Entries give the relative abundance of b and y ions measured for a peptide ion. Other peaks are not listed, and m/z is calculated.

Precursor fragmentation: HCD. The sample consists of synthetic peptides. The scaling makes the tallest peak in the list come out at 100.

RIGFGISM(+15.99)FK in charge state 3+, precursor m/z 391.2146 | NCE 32
- mz=147.11 int=17 <y1>
- mz=264.63 int=1 <y4²⁺>
- mz=266.16 int=2 <b5²⁺>
- mz=270.19 int=3 <b2>
- mz=294.18 int=32 <y2>
- mz=327.21 int=47 <b3>
- mz=441.22 int=6 <y3>
- mz=474.28 int=35 <b4>
- mz=528.25 int=59 <y4>
- mz=531.30 int=100 <b5>
- mz=641.33 int=3 <y5>
- mz=644.39 int=2 <b6>
- mz=698.35 int=5 <y6>

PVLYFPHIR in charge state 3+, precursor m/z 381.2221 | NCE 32
- mz=175.12 int=16 <y1>
- mz=197.13 int=21 <b2>
- mz=213.13 int=11 <y3²⁺>
- mz=261.66 int=38 <y4²⁺>
- mz=288.20 int=14 <y2>
- mz=310.21 int=14 <b3>
- mz=335.20 int=14 <y5²⁺>
- mz=425.26 int=27 <y3>
- mz=473.27 int=6 <y7²⁺>
- mz=473.28 int=6 <b4>
- mz=522.31 int=100 <y4>
- mz=669.38 int=54 <y5>
- mz=832.45 int=41 <y6>

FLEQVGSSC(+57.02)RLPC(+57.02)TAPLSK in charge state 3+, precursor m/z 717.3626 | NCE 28
- mz=147.11 int=5 <y1>
- mz=234.14 int=6 <y2>
- mz=261.16 int=26 <b2>
- mz=390.20 int=10 <b3>
- mz=437.23 int=4 <y8²⁺>
- mz=444.28 int=11 <y4>
- mz=518.26 int=9 <b4>
- mz=617.33 int=7 <b5>
- mz=695.35 int=11 <y12²⁺>
- mz=738.87 int=11 <y13²⁺>
- mz=767.38 int=100 <y14²⁺>
- mz=776.40 int=2 <y7>
- mz=816.91 int=42 <y15²⁺>
- mz=873.45 int=9 <y8>
- mz=880.94 int=31 <y16²⁺>
- mz=945.46 int=55 <y17²⁺>
- mz=1002.01 int=7 <y18²⁺>
- mz=1002.49 int=3 <b18²⁺>

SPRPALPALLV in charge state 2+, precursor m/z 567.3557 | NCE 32
- mz=118.09 int=2 <y1>
- mz=231.17 int=22 <y2>
- mz=311.69 int=1 <b6²⁺>
- mz=341.19 int=2 <b3>
- mz=344.25 int=1 <y3>
- mz=360.21 int=19 <b7²⁺>
- mz=395.73 int=21 <b8²⁺>
- mz=452.27 int=17 <b9²⁺>
- mz=508.82 int=3 <b10²⁺>
- mz=509.28 int=1 <b5>
- mz=512.34 int=2 <y5>
- mz=622.37 int=28 <b6>
- mz=790.46 int=74 <b8>
- mz=903.54 int=100 <b9>
- mz=1016.63 int=4 <b10>